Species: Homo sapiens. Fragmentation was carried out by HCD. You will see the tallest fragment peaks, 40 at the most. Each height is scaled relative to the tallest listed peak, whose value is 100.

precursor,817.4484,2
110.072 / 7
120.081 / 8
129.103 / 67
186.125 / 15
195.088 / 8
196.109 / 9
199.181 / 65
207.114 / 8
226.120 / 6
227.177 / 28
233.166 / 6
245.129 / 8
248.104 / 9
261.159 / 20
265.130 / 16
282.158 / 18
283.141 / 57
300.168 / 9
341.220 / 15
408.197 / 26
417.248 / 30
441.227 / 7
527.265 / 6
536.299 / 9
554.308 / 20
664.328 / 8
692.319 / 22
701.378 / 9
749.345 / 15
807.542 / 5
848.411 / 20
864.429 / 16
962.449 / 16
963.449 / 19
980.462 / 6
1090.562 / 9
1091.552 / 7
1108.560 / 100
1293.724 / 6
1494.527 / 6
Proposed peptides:
1. LINGKPFYFHGVNK - 99%
Formula: C79H116N20O18
Precursor error: +2.8 ppm
Explained intensity: 65%
Bonds covered: 7 of 13
Protein: Beta-glucuronidase (GUSB, P08236)
Residues: 337-350
Neutral mass: 1632.882 Da
Order not shown by the fragments: G4-K5, P6-Y8, G11-V12, N13-K14
Ion assignments: 110.072 imm. H, 120.081 imm. F, 129.103 y1-H2O, 186.125 internal-GK, 195.088 internal-HG, 199.181 a2, 227.177 b2, 245.129 internal-PF, 261.159 y2, 300.168 internal-NGK, 341.220 b3, 408.197 internal-PFY, 417.248 y4, 441.227 internal-FHGV, 554.308 y5, 692.319 internal-PFYFH, 701.378 y6, 749.345 internal-PFYFHG, 1108.560 y9